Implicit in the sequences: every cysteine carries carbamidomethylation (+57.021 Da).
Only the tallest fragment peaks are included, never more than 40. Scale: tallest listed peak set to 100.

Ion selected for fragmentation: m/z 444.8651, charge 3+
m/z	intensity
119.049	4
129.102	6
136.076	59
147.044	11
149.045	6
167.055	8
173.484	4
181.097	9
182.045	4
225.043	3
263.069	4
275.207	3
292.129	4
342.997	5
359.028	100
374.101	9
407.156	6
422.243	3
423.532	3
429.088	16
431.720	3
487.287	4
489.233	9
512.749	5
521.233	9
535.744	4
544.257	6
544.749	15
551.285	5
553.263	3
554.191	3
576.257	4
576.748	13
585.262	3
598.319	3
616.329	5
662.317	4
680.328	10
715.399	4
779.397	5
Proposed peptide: YQDM(ox)VEEM(ox)KK
Assignment confidence: confident
Mods: oxidation on M4 and oxidation on M8
Calculated mass: 1331.5737 Da
Precursor error: -0.2 ppm
Explained intensity: 43%
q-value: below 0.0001
Protein match: 14-3-3-like protein (erb14, Q7X7A7)
Position in protein: 23-32
Organism: Chlamydomonas reinhardtii
Annotated peaks: 136.076: Y immonium, 576.748: y9-NH3++, 680.328: y5, 521.233: y8++, 489.233: y8-CH4SO++, 407.156: b3, 129.102: y1-H2O, 551.285: y4, 616.329: y5-CH4SO, 779.397: y6, 292.129: b2, 662.317: y5-H2O, 576.257: y9-H2O++, 487.287: y4-CH4SO, 715.399: y6-CH4SO, 554.191: b4, 585.262: y9++, 422.243: y3, 423.532: parent-CH4SO+++, 275.207: y2, 553.263: y9-CH4SO++

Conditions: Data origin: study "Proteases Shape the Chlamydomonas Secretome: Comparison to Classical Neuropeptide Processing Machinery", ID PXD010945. Species sampled: Chlamydomonas reinhardtii. Conditions of this sample: material: soluble secretome of mating gametes; extract: SDS-PAGE gel slice, tryptic digest. Digested with trypsin. Spectra were recorded on Orbitrap Fusion using HCD fragmentation.